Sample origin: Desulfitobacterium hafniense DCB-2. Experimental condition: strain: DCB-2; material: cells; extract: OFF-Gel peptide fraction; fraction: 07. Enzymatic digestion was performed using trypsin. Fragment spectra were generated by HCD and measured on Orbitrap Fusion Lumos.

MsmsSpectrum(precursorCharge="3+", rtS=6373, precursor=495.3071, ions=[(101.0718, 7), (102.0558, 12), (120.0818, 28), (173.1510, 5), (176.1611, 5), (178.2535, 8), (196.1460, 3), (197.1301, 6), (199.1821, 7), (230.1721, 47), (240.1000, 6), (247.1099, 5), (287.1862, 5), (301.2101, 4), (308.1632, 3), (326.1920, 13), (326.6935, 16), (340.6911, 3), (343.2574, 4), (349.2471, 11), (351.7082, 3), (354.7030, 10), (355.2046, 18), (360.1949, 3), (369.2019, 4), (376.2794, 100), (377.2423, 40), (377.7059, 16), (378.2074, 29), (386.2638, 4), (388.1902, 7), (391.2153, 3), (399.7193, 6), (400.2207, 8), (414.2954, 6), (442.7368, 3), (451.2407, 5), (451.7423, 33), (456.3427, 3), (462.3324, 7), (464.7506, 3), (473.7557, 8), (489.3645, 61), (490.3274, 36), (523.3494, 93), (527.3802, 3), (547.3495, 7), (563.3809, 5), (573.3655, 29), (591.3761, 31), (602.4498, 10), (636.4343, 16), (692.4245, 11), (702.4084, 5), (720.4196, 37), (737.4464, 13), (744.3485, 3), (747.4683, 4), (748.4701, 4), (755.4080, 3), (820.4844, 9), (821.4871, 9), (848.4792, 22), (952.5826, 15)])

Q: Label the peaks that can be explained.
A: 376.28 = y1 +K(+229.16) | 523.35 = y2 +F | 636.43 = y3 +I | 377.24 = b1 +(+229.16)-F | 490.33 = b2 +L | 591.38 = b3 +T | 720.42 = b4 +E | 848.48 = b5 +Q | 747.47 = y4-NH3 | 573.37 = b3-H2O | 702.41 = b4-H2O | 349.25 = a1 | 462.33 = a2 | 563.38 = a3 | 692.42 = a4 | 820.48 = a5 | 101.07 = imm. Q | 102.06 = imm. E | 120.08 = imm. F | 230.17 = cleaved tag | 821.49 = a5 M+1

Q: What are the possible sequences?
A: (+229.16)-FLTEQIFK(+229.16) - near certain

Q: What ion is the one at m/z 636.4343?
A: Peak m/z 636.4343 -> y3: the last 3 residues (IFK), charge 1+.